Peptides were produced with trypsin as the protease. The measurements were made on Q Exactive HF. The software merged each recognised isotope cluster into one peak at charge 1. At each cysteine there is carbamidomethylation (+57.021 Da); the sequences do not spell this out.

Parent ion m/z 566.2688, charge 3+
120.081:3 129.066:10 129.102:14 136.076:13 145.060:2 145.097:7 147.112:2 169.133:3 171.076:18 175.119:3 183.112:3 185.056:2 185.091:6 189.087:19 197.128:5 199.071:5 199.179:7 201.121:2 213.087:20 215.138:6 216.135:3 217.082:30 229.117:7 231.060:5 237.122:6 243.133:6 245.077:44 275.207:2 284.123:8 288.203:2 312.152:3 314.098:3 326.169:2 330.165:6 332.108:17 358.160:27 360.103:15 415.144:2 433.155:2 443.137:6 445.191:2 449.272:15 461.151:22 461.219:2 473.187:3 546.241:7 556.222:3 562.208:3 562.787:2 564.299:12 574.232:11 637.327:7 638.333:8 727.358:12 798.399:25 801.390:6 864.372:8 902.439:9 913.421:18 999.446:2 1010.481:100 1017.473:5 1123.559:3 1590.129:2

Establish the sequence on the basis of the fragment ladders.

Neutral precursor mass: 1695.785 Da, from m/z 566.2688 at charge 3+.

Beginning at water plus a proton (19.018), read the y ions from the C-terminus:
y1 147.112: +128.094 = K
y2 275.207: +128.095 = K
y4 449.272: +174.065 = a mass that would fit S + S
y5 564.299: +115.027 = D
y6 727.358: +163.059 = Y
y7 798.399: +71.041 = A
y8 913.421: +115.022 = D
y9 1010.481: +97.060 = P
y10 1123.559: +113.078 = L/I
Subtract the last y ion from the whole peptide (MH+): 573.23 = an unresolved gap

b series read N-terminus first; origin at a proton (1.007):
b2 217.082: +216.075 = a gap that may be D + T, or E + S (this step gives no order)
b3 332.108: +115.026 = D
b4 461.151: +129.043 = E
b5 574.232: +113.081 = L/I

Reading, N- to C-terminus: [gap 216.075]DELLPDAYD[gap 174.065]KK (unresolved stretches are given as masses). Read L as L or I.

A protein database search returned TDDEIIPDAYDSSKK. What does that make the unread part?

Gap 216.075 -> TD (216.075)
Gap 174.065 -> SS (174.064)
Calculated mass 1695.784 Da; observed 1695.785 Da.

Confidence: confident
What each peak is: 147.112 (y1); 275.207 (y2); 449.272 (y4); 564.299 (y5); 727.358 (y6); 798.399 (y7); 913.421 (y8); 1010.481 (y9); 1123.559 (y10); 217.082 (b2); 332.108 (b3); 461.151 (b4); 574.232 (b5); 129.102 (y1-H2O); 216.135 (y4-H2O++); 199.071 (b2-H2O); 314.098 (b3-H2O); 443.137 (b4-H2O); 556.222 (b5-H2O); 189.087 (a2); 433.155 (a4); 546.241 (a5); 185.091 (internal PD-CO); 213.087 (internal PD); 215.138 (internal EI-CO); 231.060 (internal DD); 243.133 (internal EI); 245.077 (internal DE); 284.123 (internal PDA); 326.169 (internal IPD); 358.160 (internal DEI); 360.103 (internal DDE); 473.187 (internal DDEI); 136.076 (imm Y)